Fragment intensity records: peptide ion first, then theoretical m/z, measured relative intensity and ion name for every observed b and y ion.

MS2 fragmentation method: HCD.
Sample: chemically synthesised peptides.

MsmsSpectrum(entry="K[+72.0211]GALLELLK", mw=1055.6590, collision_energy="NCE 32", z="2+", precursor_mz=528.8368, mz=[147.113,258.145,260.197,329.182,342.700,373.281,399.242,442.266,502.324,555.350,615.408,684.393,728.492,797.477,799.529,856.550,910.561], intensity=[0.705,0.398,0.357,1.000,0.016,0.227,0.020,0.120,0.315,0.050,0.353,0.227,0.407,0.234,0.515,0.897,0.003], annotation=["y1","b2","y2","b3","b6 2+","y3","b7 2+","b4","y4","b5","y5","b6","y6","b7","y7","y8","b8"])

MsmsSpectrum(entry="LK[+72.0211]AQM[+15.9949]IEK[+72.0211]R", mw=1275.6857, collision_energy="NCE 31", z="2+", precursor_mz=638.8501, mz=[175.119,314.207,375.235,382.702,385.245,446.731,504.278,513.303,582.308,617.362,660.339,764.397,773.423,892.456,902.465,963.493,1102.581,1163.609], intensity=[0.439,0.983,0.334,0.016,0.322,0.042,0.346,0.062,0.359,0.144,0.010,0.216,0.057,0.305,0.010,1.000,0.011,0.026], annotation=["y1","b2","y2","y5 2+","b3","y6 2+","y3","b4","y8 2+","y4","b5","y5","b6","y6","b7","y7","b8","y8"])

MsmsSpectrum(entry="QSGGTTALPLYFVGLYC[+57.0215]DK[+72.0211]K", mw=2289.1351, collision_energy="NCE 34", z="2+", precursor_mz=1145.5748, mz=[147.113,216.098,273.119,330.141,347.229,462.256,603.273,716.357,955.455], intensity=[0.303,0.309,0.123,0.151,1.000,0.493,0.271,0.168,0.476], annotation=["y1","b2","b3","b4","y2","y3","b7","b8","y7"])

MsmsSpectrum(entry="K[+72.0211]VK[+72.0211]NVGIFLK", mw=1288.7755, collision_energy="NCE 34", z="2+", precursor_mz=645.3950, mz=[147.113,260.197,300.192,385.724,407.265,495.803,500.308,520.349,577.371,614.351,676.439,713.419,770.441,790.482,883.525,990.598,1030.593,1089.667], intensity=[0.354,0.222,0.227,0.033,0.372,0.023,0.208,0.054,0.309,0.089,0.186,0.077,0.097,0.380,0.089,1.000,0.030,0.249], annotation=["y1","y2","b2","b6 2+","y3","y8 2+","b3","y4","y5","b4","y6","b5","b6","y7","b7","y8","b8","y9"])